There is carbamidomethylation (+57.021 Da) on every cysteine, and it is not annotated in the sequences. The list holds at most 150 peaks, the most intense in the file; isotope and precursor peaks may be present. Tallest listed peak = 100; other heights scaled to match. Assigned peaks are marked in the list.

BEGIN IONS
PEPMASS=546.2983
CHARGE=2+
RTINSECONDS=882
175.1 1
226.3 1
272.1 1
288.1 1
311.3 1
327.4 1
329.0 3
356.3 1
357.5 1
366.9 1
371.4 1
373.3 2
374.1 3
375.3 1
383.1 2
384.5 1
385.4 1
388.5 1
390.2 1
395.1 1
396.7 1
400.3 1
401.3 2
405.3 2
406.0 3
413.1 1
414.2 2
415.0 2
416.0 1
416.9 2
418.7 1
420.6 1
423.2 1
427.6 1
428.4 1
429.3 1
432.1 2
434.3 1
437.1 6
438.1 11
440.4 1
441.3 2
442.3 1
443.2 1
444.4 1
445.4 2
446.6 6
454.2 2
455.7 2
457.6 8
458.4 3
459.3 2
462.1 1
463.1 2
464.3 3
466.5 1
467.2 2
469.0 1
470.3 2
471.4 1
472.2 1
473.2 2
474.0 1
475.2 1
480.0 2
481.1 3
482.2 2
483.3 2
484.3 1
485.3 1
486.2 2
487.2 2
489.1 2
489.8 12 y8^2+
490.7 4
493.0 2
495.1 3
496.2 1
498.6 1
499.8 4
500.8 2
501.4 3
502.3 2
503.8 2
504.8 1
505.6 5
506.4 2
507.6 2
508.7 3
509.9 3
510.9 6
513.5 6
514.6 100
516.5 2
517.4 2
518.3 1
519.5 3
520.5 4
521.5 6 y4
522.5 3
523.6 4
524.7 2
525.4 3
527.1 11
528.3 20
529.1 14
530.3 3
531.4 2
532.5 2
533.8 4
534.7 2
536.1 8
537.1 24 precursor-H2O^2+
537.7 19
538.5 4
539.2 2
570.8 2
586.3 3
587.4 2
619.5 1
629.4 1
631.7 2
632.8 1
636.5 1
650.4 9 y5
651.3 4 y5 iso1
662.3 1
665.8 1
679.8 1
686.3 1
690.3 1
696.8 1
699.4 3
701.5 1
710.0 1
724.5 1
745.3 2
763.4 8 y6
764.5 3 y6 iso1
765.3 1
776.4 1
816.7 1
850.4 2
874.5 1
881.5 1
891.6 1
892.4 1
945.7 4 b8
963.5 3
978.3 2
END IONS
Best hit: ISQLEM[Oxidation]ARK, 0.99
Mass error: +1.4 ppm | Backbone bonds with an ion: 5 of 8 | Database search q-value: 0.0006 | From protein: Moesin (Msn, P26041) | Position in protein: 428-436 | Species: Mus musculus | Measured neutral mass: 1090.582 Da | Residues the ladder does not order: S2-Q3, M6-R8

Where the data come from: Sample source (organism): Mus musculus. The sample: run type: fraction series; material: bone marrow-derived macrophage conditioned medium; medium: serum-free medium; time: 24 hours culture; extract: SDS-PAGE gel slices, in-gel trypsin digest. The sample was digested using trypsin. Mass spectrometer used: LTQ Orbitrap. Fragment m/z values are accurate only to about 0.5.